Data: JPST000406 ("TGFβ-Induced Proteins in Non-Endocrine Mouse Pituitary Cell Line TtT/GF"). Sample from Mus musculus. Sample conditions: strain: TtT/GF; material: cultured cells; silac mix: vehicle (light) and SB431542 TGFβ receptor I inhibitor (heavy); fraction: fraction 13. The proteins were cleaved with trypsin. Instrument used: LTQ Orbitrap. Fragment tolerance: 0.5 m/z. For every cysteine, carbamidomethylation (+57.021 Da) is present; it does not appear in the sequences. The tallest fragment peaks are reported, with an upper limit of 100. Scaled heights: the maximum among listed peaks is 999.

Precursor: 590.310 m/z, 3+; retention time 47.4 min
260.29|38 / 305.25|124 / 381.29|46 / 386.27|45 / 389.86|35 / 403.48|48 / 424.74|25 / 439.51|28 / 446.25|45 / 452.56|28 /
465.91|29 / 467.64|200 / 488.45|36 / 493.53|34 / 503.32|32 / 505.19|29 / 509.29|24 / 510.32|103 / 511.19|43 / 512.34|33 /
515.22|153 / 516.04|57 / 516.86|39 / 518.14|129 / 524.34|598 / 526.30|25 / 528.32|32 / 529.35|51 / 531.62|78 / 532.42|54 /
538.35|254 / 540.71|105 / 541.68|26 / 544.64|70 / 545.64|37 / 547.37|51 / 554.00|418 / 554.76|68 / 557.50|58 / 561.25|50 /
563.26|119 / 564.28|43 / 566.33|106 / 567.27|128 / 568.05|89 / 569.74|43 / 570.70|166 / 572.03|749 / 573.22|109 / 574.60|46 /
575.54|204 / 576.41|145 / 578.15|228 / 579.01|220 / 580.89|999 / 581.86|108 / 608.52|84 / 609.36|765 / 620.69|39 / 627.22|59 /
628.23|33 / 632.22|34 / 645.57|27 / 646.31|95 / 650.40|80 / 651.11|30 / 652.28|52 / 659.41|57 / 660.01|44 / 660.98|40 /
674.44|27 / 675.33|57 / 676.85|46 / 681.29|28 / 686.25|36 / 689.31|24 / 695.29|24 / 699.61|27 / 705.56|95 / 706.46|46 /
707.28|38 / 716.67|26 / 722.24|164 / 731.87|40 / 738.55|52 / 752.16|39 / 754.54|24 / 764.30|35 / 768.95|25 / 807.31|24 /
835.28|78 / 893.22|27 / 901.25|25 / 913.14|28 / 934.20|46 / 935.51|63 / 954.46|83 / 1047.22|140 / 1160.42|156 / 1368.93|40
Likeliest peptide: VGHSTAHDEIIPMSIR[Label:13C(6)]
Conf.: 99%
Modifications: a heavy SILAC label on R16
Monoisotopic mass: 1767.9033 Da
Explained intensity: 38%
Backbone bonds with an ion: 6 of 15
Taxon: Mus musculus
Neutral mass: 1767.908 Da
Labelled peaks: y5++ at 305.25 | y6 +I at 722.24 | y9++ +DEI at 540.71 | y10++ +H at 608.52 | y14+++ at 538.35 | b9 at 934.20 | b9++ at 467.64 | b10 +I at 1047.22 | b10++ at 524.34 | b11 +I at 1160.42 | b11++ at 580.89 | b10-H2O++ at 515.22 | b11-H2O++ at 572.03